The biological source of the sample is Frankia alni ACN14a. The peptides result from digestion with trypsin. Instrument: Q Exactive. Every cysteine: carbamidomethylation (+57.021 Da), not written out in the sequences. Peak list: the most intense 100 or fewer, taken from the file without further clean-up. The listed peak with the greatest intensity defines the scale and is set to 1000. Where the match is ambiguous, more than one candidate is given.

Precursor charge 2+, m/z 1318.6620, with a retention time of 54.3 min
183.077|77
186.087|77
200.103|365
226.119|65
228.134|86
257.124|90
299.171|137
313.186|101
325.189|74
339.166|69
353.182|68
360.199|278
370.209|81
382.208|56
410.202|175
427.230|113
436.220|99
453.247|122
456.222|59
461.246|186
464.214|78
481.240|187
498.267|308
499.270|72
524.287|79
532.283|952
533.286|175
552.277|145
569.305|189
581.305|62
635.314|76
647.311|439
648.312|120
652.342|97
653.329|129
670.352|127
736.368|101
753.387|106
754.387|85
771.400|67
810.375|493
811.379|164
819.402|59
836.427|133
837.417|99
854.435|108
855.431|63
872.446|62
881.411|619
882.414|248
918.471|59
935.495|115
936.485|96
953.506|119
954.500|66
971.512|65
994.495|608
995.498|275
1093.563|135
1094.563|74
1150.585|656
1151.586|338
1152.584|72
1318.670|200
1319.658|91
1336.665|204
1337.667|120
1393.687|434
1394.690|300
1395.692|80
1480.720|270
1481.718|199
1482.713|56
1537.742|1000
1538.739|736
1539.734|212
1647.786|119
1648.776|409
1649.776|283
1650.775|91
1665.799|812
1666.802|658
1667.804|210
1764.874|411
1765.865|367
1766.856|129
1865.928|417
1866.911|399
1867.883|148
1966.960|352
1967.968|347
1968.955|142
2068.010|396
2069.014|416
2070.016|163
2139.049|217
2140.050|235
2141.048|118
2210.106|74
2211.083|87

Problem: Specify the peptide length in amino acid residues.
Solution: Residues: 26.

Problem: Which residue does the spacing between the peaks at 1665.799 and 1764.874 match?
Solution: The spacing comes out at 99.075. That corresponds to valine (V), residue mass 99.068.

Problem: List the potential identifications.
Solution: {"AQLNAATTTVQGSGWGVLAYDATGQR": "high"}

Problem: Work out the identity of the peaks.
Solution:
183.08 b2-NH3
186.09 int NA
200.10 b2
228.13 int LN
257.12 int NAA
299.17 int LNA
313.19 b3
360.20 y3
370.21 int LNAA
410.20 b4-NH3
427.23 b4
461.25 y4
481.24 b5-NH3
498.27 b5
499.27 b5 M+1
532.28 y5
533.29 y5 M+1
552.28 b6-NH3
569.31 b6
647.31 y6
648.31 y6 M+1
652.34 b7-H2O
653.33 b7-NH3
670.35 b7
753.39 b8-H2O
754.39 b8-H2O M+1
771.40 b8
810.38 y7
811.38 y7 M+1
854.44 b9-H2O
855.43 b9-H2O M+1
872.45 b9
881.41 y8
882.41 y8 M+1
953.51 b10-H2O
971.51 b10
994.50 y9
995.50 y9 M+1
1093.56 y10
1094.56 y10 M+1
1150.59 y11
1151.59 y11 M+1
1152.58 y11 M+2
1336.67 y12
1337.67 y12 M+1
1393.69 y13
1394.69 y13 M+1
1395.69 y13 M+2
1480.72 y14
1481.72 y14 M+1
1482.71 y14 M+2
1537.74 y15
1538.74 y15 M+1
1539.73 y15 M+2
1647.79 y16-H2O
1648.78 y16-NH3
1649.78 y16-NH3 M+1
1650.78 y16-NH3 M+2
1665.80 y16
1666.80 y16 M+1
1667.80 y16 M+2
1764.87 y17
1765.87 y17 M+1
1766.86 y17 M+2
1865.93 y18
1966.96 y19
1967.97 y19 M+1
1968.96 y19 M+2
2068.01 y20
2069.01 y20 M+1
2070.02 y20 M+2
2139.05 y21
2140.05 y21 M+1
2141.05 y21 M+2